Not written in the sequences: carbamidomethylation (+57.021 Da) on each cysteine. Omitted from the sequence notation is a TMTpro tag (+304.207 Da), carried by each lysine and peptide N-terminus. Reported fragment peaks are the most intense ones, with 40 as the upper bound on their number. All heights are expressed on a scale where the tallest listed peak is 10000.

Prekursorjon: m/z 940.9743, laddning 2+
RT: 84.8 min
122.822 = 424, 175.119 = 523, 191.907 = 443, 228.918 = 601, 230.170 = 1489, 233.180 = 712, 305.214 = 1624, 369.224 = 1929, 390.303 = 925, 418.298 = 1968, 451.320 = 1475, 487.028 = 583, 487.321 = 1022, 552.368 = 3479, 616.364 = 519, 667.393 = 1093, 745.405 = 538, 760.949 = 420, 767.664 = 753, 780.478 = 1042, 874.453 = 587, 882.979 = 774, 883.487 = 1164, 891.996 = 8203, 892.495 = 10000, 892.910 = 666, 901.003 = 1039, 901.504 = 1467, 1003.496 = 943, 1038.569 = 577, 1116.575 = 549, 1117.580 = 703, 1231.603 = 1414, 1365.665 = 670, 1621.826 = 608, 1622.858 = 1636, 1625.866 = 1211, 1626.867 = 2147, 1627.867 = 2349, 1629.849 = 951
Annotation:
mz,ion
451.32,y1 +K
552.37,y2 +T
667.39,y3 +D
780.48,y4 +L
1038.57,y6 +EE
418.30,b1 +I
892.50,y5-NH3
1365.67,y9-H3PO4
487.32,b2-H3PO4
616.36,b3-H3PO4
745.41,b4-H3PO4
874.45,b5-H3PO4
1003.50,b6-H3PO4
1116.58,b7-H3PO4
1231.60,b8-H3PO4
390.30,a1
305.21,tag ion
1117.58,b7-H3PO4 isotope
Assignment: IS[+79.9663]EEEELDTK
Certainty: firm
Modified residues: phosphorylation on S2
Share of listed intensity explained: 49%
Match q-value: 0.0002
Protein: Astrocytic phosphoprotein PEA-15 (Pea15, Q62048)
Position in protein: 89-98
Order not fixed by the main ion series: S2-E4

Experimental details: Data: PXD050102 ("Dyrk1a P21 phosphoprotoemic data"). The analysed material came from Mus musculus. Sample conditions: material: whole brain; time: postnatal day 21; extract: phosphopeptide immunoaffinity enrichment. The peptides come from proteins digested with trypsin. Acquired on Orbitrap Fusion with HCD.